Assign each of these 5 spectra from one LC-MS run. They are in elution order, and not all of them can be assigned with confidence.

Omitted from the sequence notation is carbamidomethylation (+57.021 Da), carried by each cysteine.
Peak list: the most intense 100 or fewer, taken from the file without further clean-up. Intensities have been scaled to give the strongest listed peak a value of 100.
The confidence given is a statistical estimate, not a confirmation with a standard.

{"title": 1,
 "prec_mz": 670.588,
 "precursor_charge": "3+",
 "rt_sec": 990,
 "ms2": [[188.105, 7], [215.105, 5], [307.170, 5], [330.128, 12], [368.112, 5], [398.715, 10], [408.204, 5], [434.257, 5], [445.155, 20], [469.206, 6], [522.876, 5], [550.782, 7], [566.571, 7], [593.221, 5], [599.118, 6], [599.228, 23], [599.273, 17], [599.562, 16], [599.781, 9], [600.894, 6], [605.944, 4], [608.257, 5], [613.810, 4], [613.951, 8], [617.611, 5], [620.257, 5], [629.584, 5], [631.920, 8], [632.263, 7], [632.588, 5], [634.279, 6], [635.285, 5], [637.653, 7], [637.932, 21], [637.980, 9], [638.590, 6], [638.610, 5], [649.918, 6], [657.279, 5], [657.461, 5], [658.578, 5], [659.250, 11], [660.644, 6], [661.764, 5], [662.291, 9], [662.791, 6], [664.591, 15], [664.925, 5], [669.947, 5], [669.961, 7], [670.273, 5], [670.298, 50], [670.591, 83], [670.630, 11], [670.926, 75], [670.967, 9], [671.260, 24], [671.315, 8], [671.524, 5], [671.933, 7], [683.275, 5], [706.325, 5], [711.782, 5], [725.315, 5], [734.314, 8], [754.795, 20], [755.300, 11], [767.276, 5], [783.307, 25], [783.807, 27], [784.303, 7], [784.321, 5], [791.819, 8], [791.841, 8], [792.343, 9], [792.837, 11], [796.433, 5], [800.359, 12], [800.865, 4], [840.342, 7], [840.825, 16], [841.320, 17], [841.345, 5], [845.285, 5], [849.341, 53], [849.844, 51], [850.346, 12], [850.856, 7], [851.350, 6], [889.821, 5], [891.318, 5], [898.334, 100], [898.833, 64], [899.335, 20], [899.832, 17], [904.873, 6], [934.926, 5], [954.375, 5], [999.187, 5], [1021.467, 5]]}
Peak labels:
- y(4), 434.26
- y(7), 796.43
- y(7)++, 398.72
- y(10)++, 599.27
- y(13)++, 754.80
- y(14)++, 783.31
- y(15)++, 840.83
- y(16)++, 898.33
- y(16)+++, 599.23
- b(2), 215.11
- b(3), 330.13
- b(4), 445.16
- b(15)++, 845.29
- y(12)-H3PO4++, 662.29
- y(14)-H3PO4++, 734.31
- y(15)-H3PO4++, 791.84
- y(16)-H3PO4++, 849.34
- y(16)-NH3++, 889.82
- precursor-H3PO4+++, 637.93
- precursor-H2O+++, 664.59
- precursor+++, 670.59
- y(16)+++ 13C, 599.56
- y(12)-H3PO4++ 13C, 662.79
- precursor-H2O+++ 13C, 664.93
- precursor+++ 13C, 670.93
- precursor+++ 13C2, 671.26
- y(13)++ 13C, 755.30
- y(14)++ 13C, 783.81
- y(14)++ 13C2, 784.30
- y(15)-H3PO4++ 13C, 792.34
- y(15)-H3PO4++ 13C2, 792.84
- y(15)++ 13C, 841.32
- y(16)-H3PO4++ 13C, 849.84
- y(16)-H3PO4++ 13C2, 850.35
- y(16)++ 13C, 898.83
- y(16)++ 13C2, 899.34
- y(16)++ 13C3, 899.83
Candidate peptides:
1. DVDDGSGS(ph)PHS(ph)PHQLSSK, probability 95%
Elemental formula: C75H118N24O37P2
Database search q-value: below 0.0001
Protein's organism: Homo sapiens
Residues the ladder does not order: D1-V2, S6-S8, P9-S11, P12-Q14, S16-K18

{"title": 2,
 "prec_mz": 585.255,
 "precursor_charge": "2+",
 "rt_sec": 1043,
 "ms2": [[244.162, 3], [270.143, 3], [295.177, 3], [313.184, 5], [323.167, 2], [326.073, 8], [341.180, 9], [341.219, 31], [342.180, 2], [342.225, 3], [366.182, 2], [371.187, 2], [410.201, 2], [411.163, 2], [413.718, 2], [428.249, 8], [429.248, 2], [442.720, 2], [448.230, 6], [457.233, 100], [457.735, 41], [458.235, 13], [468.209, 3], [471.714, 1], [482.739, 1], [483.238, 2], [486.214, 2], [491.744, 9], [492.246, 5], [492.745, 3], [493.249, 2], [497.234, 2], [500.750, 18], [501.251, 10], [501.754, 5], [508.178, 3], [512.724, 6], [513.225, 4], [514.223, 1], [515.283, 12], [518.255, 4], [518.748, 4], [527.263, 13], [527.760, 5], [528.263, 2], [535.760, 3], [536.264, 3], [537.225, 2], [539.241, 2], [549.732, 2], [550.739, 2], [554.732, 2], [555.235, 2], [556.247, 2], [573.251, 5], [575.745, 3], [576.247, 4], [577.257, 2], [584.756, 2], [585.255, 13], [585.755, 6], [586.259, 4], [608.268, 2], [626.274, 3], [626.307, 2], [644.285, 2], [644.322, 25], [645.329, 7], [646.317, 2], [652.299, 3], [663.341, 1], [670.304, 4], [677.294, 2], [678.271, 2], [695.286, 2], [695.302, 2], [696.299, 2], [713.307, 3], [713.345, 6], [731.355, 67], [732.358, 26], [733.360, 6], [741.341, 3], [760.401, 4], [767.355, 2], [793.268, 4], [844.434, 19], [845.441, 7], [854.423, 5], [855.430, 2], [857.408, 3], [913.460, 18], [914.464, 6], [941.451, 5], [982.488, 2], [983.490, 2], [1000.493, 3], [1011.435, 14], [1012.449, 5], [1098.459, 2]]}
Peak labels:
- y(2), 244.16
- y(3), 341.22
- y(4), 428.25
- y(5), 515.28
- y(6), 644.32
- y(7), 731.36
- y(7)++, 366.18
- y(8), 844.43
- y(9), 1011.44
- y(10), 1098.46
- y(10)++, 549.73
- b(3), 326.07
- y(6)-H2O, 626.31
- y(7)-H2O, 713.35
- y(8)-H2O++, 413.72
- y(9)-H3PO4, 913.46
- y(9)-H3PO4++, 457.23
- y(10)-H3PO4, 1000.49
- y(10)-H3PO4++, 500.75
- b(4)-H3PO4, 341.18
- b(5)-H2O, 508.18
- b(7)-H3PO4, 644.29
- precursor-H2O++, 576.25
- precursor++, 585.26
- b(4)-H3PO4 13C, 342.18
- y(3) 13C, 342.23
- y(9)-H3PO4++ 13C, 457.74
- y(9)-H3PO4++ 13C2, 458.24
- y(10)-H3PO4++ 13C, 501.25
- y(10)-H3PO4++ 13C2, 501.75
- precursor++ 13C, 585.76
- precursor++ 13C2, 586.26
- y(6) 13C, 645.33
- y(7) 13C, 732.36
- y(7) 13C2, 733.36
- y(8) 13C, 845.44
- y(9)-H3PO4 13C, 914.46
Candidate peptides:
1. ASS(ph)LSESSPPK, probability 99%
Elemental formula: C45H77N12O22P
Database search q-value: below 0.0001
Protein's organism: Homo sapiens
Residues the ladder does not order: P10-K11

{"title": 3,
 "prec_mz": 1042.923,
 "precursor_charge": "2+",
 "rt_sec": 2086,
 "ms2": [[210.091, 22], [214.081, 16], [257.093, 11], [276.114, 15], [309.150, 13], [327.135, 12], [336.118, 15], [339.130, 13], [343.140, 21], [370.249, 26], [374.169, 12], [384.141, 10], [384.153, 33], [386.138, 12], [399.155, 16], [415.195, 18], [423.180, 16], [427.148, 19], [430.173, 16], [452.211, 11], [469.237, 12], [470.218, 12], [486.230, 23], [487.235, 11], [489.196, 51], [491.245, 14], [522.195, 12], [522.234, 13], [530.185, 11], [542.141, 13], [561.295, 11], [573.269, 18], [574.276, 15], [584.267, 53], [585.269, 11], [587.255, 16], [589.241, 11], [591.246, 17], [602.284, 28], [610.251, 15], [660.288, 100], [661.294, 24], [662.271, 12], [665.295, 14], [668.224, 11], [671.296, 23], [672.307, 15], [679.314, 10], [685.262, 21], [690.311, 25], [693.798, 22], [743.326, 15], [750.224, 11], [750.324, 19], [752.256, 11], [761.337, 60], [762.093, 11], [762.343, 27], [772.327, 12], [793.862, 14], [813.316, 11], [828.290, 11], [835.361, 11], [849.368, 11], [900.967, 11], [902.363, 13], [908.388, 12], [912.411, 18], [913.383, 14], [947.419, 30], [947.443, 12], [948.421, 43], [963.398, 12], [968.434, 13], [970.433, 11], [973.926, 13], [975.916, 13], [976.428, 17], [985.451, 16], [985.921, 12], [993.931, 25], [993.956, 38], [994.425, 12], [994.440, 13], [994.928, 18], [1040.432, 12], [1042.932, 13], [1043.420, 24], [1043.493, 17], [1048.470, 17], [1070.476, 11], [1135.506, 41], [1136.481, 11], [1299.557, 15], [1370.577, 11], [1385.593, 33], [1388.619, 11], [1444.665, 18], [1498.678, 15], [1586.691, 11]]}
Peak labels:
- y(4), 486.23
- y(6), 660.29
- y(7), 761.34
- y(8), 947.42
- y(9), 1048.47
- y(10), 1135.51
- y(12), 1385.59
- y(13), 1498.68
- y(7)-H2O, 743.33
- b(3)-H3PO4, 214.08
- b(6)-H3PO4, 489.20
- b(7)-H3PO4, 602.28
- precursor-H3PO4++, 993.93
- y(4) 13C, 487.24
- y(6) 13C, 661.29
- y(7) 13C, 762.34
- precursor-H3PO4++ 13C, 994.43
- precursor-H3PO4++ 13C, 994.44
- precursor-H3PO4++ 13C2, 994.93
Candidate peptides:
1. S(ph)GSTSSLSYSTWTSSHSDK, probability 30%
2. SGSTSS(ph)LSYSTWTSSHSDK, probability 30%
3. SGS(ph)TSSLSYSTWTSSHSDK, probability 20%
4. SGSTS(ph)SLSYSTWTSSHSDK, probability 10%
The site of the modification is ambiguous.
Protein's organism: Homo sapiens

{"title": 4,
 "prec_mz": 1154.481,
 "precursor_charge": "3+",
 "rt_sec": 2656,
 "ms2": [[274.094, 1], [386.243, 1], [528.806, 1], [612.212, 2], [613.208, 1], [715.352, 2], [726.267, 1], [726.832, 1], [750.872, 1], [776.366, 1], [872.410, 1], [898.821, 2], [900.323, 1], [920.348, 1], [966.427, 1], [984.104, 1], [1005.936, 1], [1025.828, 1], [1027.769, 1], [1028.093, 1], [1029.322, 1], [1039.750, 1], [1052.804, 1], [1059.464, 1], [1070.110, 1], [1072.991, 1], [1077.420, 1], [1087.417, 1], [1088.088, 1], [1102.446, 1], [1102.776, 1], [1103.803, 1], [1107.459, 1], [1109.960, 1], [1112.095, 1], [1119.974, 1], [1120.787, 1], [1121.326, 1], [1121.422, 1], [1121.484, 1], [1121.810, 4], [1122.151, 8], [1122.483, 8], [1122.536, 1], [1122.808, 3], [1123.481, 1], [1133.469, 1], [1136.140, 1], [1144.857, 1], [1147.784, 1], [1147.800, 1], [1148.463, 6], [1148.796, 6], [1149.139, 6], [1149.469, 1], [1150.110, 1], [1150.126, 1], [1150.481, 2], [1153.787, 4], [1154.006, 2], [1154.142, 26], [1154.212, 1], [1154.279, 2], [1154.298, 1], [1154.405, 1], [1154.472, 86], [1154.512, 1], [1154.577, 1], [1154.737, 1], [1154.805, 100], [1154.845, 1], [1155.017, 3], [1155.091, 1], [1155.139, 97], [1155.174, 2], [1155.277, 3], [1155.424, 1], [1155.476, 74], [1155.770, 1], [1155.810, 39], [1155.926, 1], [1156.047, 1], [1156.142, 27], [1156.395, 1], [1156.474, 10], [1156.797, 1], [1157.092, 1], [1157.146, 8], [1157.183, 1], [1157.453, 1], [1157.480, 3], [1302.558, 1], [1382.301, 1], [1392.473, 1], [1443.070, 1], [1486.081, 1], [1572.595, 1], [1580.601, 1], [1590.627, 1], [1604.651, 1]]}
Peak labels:
- y(10)++, 612.21
- y(12)++, 726.27
- y(15)++, 898.82
- b(18)++, 1005.94
- y(27)-NH3++, 1580.60
- precursor-H3PO4+++, 1121.81
- precursor-H2O+++, 1148.46
- precursor+++, 1154.47
- precursor-H3PO4+++ 13C, 1122.15
- precursor-H3PO4+++ 13C2, 1122.48
- precursor-H3PO4+++ 13C3, 1122.81
- precursor-H2O+++ 13C, 1148.80
- precursor-H2O+++ 13C2, 1149.14
- precursor-H2O+++ 13C3, 1149.47
Candidate peptides:
1. GVKPVFSIGDEEEYDTDEIDS(ph)SSM(ox)SDDDRK, probability 20%
2. GVKPVFSIGDEEEYDTDEIDSSSM(ox)S(ph)DDDRK, probability 15%
3. GVKPVFSIGDEEEYDTDEIDSS(ph)SM(ox)SDDDRK, probability 15%
4. GVKPVFSIGDEEEYDTDEIDSSS(ph)M(ox)SDDDRK, probability 10%
5. other, probability 40%
The site of the modification is ambiguous.

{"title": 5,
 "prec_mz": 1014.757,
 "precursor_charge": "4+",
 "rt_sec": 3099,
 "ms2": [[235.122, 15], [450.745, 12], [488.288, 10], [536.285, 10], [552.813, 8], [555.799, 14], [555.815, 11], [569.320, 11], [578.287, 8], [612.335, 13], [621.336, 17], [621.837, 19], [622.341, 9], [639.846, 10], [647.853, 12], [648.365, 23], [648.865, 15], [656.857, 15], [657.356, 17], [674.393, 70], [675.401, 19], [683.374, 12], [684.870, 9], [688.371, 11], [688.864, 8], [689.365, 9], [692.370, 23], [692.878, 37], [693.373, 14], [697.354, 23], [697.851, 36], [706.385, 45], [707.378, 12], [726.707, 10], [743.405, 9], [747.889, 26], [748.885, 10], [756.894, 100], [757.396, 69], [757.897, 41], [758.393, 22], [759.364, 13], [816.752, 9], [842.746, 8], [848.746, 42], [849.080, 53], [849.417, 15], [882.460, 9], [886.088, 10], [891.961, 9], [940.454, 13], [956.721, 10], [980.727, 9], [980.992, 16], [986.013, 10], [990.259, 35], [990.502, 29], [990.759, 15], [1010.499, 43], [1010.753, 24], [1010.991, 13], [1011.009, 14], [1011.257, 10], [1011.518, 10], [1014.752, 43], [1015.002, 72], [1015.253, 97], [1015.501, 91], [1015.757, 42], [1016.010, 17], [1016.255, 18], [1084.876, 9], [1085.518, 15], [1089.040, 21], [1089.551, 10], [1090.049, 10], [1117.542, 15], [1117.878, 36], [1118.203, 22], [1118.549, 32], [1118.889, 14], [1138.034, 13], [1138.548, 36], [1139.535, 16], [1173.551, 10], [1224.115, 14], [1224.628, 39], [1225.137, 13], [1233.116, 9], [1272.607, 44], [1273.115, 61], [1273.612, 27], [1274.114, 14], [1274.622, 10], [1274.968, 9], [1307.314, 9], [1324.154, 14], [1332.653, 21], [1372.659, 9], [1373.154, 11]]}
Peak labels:
- y(6), 674.39
- y(9)++, 555.80
- y(12)++, 697.35
- y(21)++, 1138.03
- y(22)++, 1173.55
- y(24)++, 1272.61
- y(24)+++, 848.75
- y(26)++, 1372.66
- y(32)+++, 1117.54
- b(2), 235.12
- b(5), 578.29
- b(6), 706.39
- b(8)++, 450.75
- b(10)++, 555.82
- b(11)++, 621.34
- b(12)++, 656.86
- b(13)++, 692.37
- b(14)++, 756.89
- y(6)-NH3, 657.36
- y(7)-H3PO4, 743.41
- y(12)-H3PO4++, 648.37
- y(18)-H3PO4++, 940.45
- y(21)-H3PO4++, 1089.04
- b(6)-H2O, 688.37
- b(6)-NH3, 689.37
- b(11)-NH3, 1224.63
- b(11)-H2O++, 612.34
- b(12)-H2O++, 647.85
- b(13)-H2O++, 683.37
- b(14)-H2O++, 747.89
- b(17)-H2O++, 882.46
- precursor-H3PO4++++, 990.26
- precursor-NH3++++, 1010.50
- precursor++++, 1014.75
- internal-PPPLM, 536.29
- b(11)++ 13C, 621.84
- b(11)++ 13C2, 622.34
- y(12)-H3PO4++ 13C, 648.87
- y(6) 13C, 675.40
- b(13)++ 13C, 692.88
- y(12)++ 13C, 697.85
- b(14)++ 13C, 757.40
- b(14)++ 13C2, 757.90
- b(14)++ 13C3, 758.39
- y(24)+++ 13C, 849.08
- y(24)+++ 13C2, 849.42
- precursor-H3PO4++++ 13C, 990.50
- precursor-H3PO4++++ 13C2, 990.76
- precursor-NH3++++ 13C, 1010.75
- precursor-NH3++++ 13C2, 1011.01
- precursor-NH3++++ 13C3, 1011.26
- precursor++++ 13C, 1015.00
- precursor++++ 13C2, 1015.25
- precursor++++ 13C3, 1015.50
- y(21)-H3PO4++ 13C, 1089.55
- y(21)-H3PO4++ 13C2, 1090.05
- y(32)+++ 13C, 1117.88
- y(24)++ 13C, 1273.12
- y(24)++ 13C2, 1273.61
- y(24)++ 13C3, 1274.11
- y(26)++ 13C, 1373.15
Candidate peptides:
1. HPELTKPPPLMAAEPTAPLSHSASSDPADRLS(ph)PFLAAR, probability 90%
Elemental formula: C176H280N49O57PS
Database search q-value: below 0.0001
Protein's organism: Homo sapiens
Residues the ladder does not order: H1-P2, E3-T5, P9-L10, P15-T16, P18-D26, P27-D29, R30-S32, P33-R38

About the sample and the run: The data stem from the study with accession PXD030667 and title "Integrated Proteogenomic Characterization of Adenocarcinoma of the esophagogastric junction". The biological material was derived from Homo sapiens. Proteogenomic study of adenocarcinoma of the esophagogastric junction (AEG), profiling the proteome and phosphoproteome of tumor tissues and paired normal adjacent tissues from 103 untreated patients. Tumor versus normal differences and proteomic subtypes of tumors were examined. The peptides come from proteins digested with trypsin. Data acquired on autoflex.